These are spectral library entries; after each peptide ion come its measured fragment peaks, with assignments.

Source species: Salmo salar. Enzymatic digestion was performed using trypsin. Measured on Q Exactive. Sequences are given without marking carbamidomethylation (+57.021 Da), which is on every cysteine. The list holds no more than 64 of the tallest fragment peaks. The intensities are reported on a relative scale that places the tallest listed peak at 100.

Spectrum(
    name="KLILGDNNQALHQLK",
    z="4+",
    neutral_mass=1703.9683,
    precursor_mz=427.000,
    peaks=[(152.071, 20), (165.102, 35), (175.119, 34), (195.087, 11), (197.165, 27), (199.180, 38), (203.102, 16), (227.175, 20), (231.097, 14), (242.186, 11, "b2"), (257.160, 11), (258.145, 18), (263.162, 11, "y4(2+)"), (266.124, 23), (288.203, 21), (297.194, 6), (301.153, 5), (308.105, 18), (319.703, 14, "y5(2+)"), (337.260, 27, "b3-H2O"), (355.270, 59, "b3"), (370.245, 13, "y3-H2O"), (371.232, 15, "y3-NH3"), (379.208, 17, "int. LHQ"), (388.254, 16, "y3"), (393.226, 10), (399.233, 11), (401.286, 12), (410.246, 9), (430.227, 15), (445.277, 31), (450.245, 12, "int. QALH"), (468.356, 8, "b4"), (470.271, 13), (480.268, 36), (515.786, 100), (525.313, 24, "y4"), (533.284, 14, "y9(2+)"), (544.349, 39), (563.332, 6), (566.310, 35), (577.296, 18), (593.296, 5), (601.364, 11), (630.837, 15), (638.400, 17, "y5"), (688.351, 5), (704.375, 27), (709.434, 16, "y6"), (716.394, 14), (743.366, 11), (942.509, 3)]
)
Confidence: 99%

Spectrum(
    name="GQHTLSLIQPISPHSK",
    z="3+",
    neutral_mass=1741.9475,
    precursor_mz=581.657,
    peaks=[(171.149, 11), (183.149, 25), (198.124, 12), (201.123, 11, "int. LS"), (210.025, 39), (216.135, 34, "y2-H2O"), (225.098, 15, "int. HS"), (234.145, 11, "y2"), (235.119, 35, "int. PH"), (285.156, 8), (304.142, 10, "b6-NH3(2+)"), (322.149, 11, "int. SPH"), (326.182, 8), (344.193, 25), (347.230, 11), (353.192, 9, "y3-H2O"), (371.203, 31, "y3"), (383.215, 14, "y7(2+)"), (406.184, 3, "b4-H2O"), (421.221, 3), (424.191, 12, "b4"), (438.241, 7, "y8-H2O(2+)"), (450.247, 15, "y4-H2O"), (462.254, 10), (468.257, 59, "y4"), (490.280, 3), (504.297, 3), (519.269, 11, "b5-H2O"), (532.296, 13), (537.277, 18, "b5"), (555.288, 34, "y5"), (563.305, 13), (585.286, 8), (588.287, 12), (606.299, 29, "b6-H2O"), (624.310, 20, "b6"), (650.338, 17), (668.374, 14, "y6"), (701.374, 17), (707.856, 8), (719.385, 40, "b7-H2O"), (737.394, 46, "b7"), (765.426, 100, "y7"), (783.339, 6), (832.468, 7, "b8-H2O"), (850.476, 13, "b8"), (860.431, 5), (875.474, 5, "y8-H2O"), (876.460, 25, "y8-NH3"), (883.429, 3), (958.434, 2), (964.415, 20), (978.534, 2, "b9"), (1048.456, 6), (1053.453, 3), (1201.519, 2)]
)
Confidence: 99%

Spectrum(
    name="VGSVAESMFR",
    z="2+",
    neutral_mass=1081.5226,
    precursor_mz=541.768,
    peaks=[(157.097, 18, "b2"), (159.113, 18), (175.119, 14, "y1"), (210.025, 7), (226.118, 26, "b3-H2O"), (244.129, 17, "b3"), (297.192, 10), (305.160, 9, "y2-NH3"), (315.203, 4), (322.187, 5, "y2"), (330.111, 1), (436.199, 3, "y3-NH3"), (453.227, 5, "y3"), (458.270, 4), (523.230, 1, "y4-NH3"), (651.292, 4, "y5-H2O"), (669.301, 38, "y5"), (705.301, 1), (722.331, 3, "y6-H2O"), (723.320, 4), (740.338, 100, "y6"), (839.405, 19, "y7"), (908.434, 1), (926.435, 17, "y8"), (965.446, 4, "y9-H2O"), (983.460, 40, "y9")]
)
Confidence: 99%

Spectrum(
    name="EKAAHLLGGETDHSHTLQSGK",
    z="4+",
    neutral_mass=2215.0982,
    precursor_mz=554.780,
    peaks=[(154.086, 7), (165.071, 6), (171.077, 14), (175.119, 11), (181.108, 5), (183.114, 6), (204.135, 11, "y2"), (207.080, 7), (209.104, 7), (225.099, 11), (235.075, 31), (244.094, 8, "int. GGE"), (260.138, 10, "b5-H2O(2+)"), (279.044, 6), (280.140, 51, "int. AAH"), (291.166, 45, "y3"), (294.182, 12), (302.683, 9), (360.199, 11), (393.223, 11, "int. AAHL"), (398.702, 12), (402.198, 14, "y4-NH3"), (419.227, 11, "y4"), (429.238, 7), (445.971, 9), (447.228, 68), (462.776, 7), (489.252, 11, "y9-NH3(2+)"), (497.758, 9, "y9(2+)"), (498.262, 9, "y9(2+)+i"), (502.259, 7), (519.270, 46, "b5-H2O"), (532.306, 11, "y5"), (537.280, 16, "b5"), (546.302, 100), (550.272, 9, "parent-H2O(4+)"), (577.263, 8), (588.325, 8), (591.758, 8), (605.800, 8, "y11(2+)"), (626.359, 9), (632.356, 8, "b6-H2O"), (633.356, 37, "y6"), (645.373, 54), (653.806, 8), (698.826, 10, "y13(2+)"), (718.318, 13, "y14-H2O(2+)"), (718.831, 16, "y14-NH3(2+)"), (727.335, 52, "y14(2+)"), (763.331, 9), (773.424, 56), (783.883, 11, "y15(2+)"), (874.472, 32), (1599.263, 10)]
)
Confidence: 99%

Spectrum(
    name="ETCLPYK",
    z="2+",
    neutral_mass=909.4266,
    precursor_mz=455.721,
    peaks=[(175.119, 13), (185.092, 16), (195.076, 12), (233.128, 52, "int. PY-CO"), (246.127, 14), (261.124, 25, "int. PY"), (306.159, 11), (310.176, 40, "y2"), (329.091, 29), (355.107, 61), (373.117, 19, "b3-H2O"), (387.197, 6), (407.229, 100, "y3"), (417.181, 2), (435.201, 3), (486.240, 3), (516.242, 13), (520.312, 18, "y4"), (554.263, 3), (564.242, 15), (580.240, 3), (615.309, 12), (659.294, 2), (663.314, 16, "y5-NH3"), (679.308, 3), (680.340, 13, "y5"), (684.375, 3), (781.393, 2, "y6"), (821.234, 2), (828.026, 2)]
)
Confidence: 99%